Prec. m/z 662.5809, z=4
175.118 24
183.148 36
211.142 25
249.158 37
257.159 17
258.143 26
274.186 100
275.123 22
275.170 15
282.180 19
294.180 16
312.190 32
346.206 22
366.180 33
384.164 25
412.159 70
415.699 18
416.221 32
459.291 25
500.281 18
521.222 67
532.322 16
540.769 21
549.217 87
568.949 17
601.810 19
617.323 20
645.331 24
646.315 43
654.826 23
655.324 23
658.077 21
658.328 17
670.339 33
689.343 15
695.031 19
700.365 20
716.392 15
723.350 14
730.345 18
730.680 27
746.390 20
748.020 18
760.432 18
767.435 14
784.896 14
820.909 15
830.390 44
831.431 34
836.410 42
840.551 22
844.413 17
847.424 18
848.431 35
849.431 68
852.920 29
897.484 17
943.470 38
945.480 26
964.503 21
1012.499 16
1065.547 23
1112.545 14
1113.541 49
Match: [Gln->pyro-Glu]-QYHHPLAIHLDHHTKFDDIAQK
Probability correct: 99%
Modified residues: cyclisation to pyroglutamate on the N-terminus
Chemical formula: C121H175N35O33
Matched intensity: 57%
Measured neutral mass: 2646.294 Da
Matched peaks:
int PL-CO 183.148
int PL 211.142
y2-H2O 257.159
y2-NH3 258.143
int HH 275.123
y2 275.170
int PLA 282.180
y3 346.206
a3 384.164
b3 412.159
b7²⁺ 415.699
y4 459.291
a4 521.222
int PLAIH 532.322
b9²⁺ 540.769
b4 549.217
y14³⁺ 568.949
y10²⁺ 601.810
b11-NH3²⁺ 646.315
b11²⁺ 654.826
b11²⁺ isotope 655.324
parent-H2O⁴⁺ 658.077
parent-NH3⁴⁺ 658.328
y11²⁺ 670.339
y6 689.343
y18³⁺ 700.365
b12²⁺ 723.350
b18³⁺ 730.345
b18³⁺ isotope 730.680
b7 830.390
y7 836.410
y14-NH3²⁺ 844.413
y14²⁺ 852.920
b8 943.470
y8 964.503
y9 1065.547

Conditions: The digesting enzyme was trypsin. The instrument was Orbitrap Fusion Lumos, and the fragmentation method was HCD.